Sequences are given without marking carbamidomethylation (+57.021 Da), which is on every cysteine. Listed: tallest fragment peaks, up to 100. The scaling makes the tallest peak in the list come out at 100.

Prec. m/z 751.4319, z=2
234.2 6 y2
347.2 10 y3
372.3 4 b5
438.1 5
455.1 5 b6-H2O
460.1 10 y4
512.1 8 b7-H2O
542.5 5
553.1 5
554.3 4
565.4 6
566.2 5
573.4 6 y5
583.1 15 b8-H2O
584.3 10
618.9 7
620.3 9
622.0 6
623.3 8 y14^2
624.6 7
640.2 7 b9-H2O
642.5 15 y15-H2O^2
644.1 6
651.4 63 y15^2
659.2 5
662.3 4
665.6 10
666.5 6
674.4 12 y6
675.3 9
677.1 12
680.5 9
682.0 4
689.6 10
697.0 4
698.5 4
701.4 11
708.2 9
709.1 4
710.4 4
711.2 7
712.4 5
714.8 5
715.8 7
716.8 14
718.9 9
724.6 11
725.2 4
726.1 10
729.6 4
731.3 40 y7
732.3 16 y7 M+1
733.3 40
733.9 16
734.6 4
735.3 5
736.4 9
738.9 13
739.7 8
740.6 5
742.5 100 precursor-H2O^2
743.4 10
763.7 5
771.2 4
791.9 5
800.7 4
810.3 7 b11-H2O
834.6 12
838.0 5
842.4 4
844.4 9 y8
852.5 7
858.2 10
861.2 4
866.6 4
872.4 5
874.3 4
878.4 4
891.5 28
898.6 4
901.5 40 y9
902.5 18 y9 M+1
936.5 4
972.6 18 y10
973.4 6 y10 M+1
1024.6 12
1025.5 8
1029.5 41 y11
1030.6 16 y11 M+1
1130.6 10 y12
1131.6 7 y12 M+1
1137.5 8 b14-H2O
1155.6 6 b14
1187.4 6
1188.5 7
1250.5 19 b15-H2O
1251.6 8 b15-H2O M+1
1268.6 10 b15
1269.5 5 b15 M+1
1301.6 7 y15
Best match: SLGGGTGAGLGTLLISK, probability 99%
PTMs: none; Chemical formula: C65H116N18O22; Calculated monoisotopic mass: 1500.8512 Da; Share of listed intensity explained: 52%; Bond coverage: 13 of 16; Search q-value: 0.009; Measured neutral mass: 1500.849 Da; Cleavage: one end was not made by the enzyme

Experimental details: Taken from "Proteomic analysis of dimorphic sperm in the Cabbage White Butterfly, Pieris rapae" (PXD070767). The sample analysed here came from Pieris rapae rapae. Experimental condition: health: wild-caught adult male. The digest was prepared with trypsin. Instrument: Orbitrap Fusion Lumos (fragmentation by CID). MS2 resolution: low (0.5 m/z tolerance).